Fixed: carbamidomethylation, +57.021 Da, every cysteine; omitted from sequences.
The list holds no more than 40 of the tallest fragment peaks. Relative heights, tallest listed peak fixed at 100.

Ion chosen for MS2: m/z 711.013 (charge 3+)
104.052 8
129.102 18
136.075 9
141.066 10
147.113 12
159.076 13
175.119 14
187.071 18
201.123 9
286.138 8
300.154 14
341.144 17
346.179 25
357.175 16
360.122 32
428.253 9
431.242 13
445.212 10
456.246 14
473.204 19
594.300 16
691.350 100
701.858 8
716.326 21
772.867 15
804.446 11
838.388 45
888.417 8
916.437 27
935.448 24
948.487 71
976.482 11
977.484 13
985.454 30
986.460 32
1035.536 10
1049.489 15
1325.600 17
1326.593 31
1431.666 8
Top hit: ADLGVMISASHNPYEDNGIK - 50%; alternatively ADIGVMISASHNPYEDNGIK - 50%
Ion assignments (best match): 147.113 y1+, 838.388 y7+, 935.448 y8+, 1049.489 y9+, 1431.666 y13+, 716.326 y13++, 772.867 y14++, 916.437 y17++, 187.071 b2+, 300.154 b3+, 357.175 b4+, 456.246 b5+, 129.102 y1-H2O+, 1326.593 y12-H2O+, 159.076 a2+, 286.138 DLG internal, 104.052 M immonium, 136.075 Y immonium
Further peaks fit a co-eluting peptide: ADLIDRADDPAGDLPYGAQR, 3+, precursor 710.35. Ions: 175.119 y1+, 594.300 y5+, 691.350 y6+, 976.482 y9+, 985.454 b9+, 1325.600 b13+

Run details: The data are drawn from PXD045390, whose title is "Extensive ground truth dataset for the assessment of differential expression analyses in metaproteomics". The proteins underwent trypsin digestion. Setup: Orbitrap Exploris 480, HCD.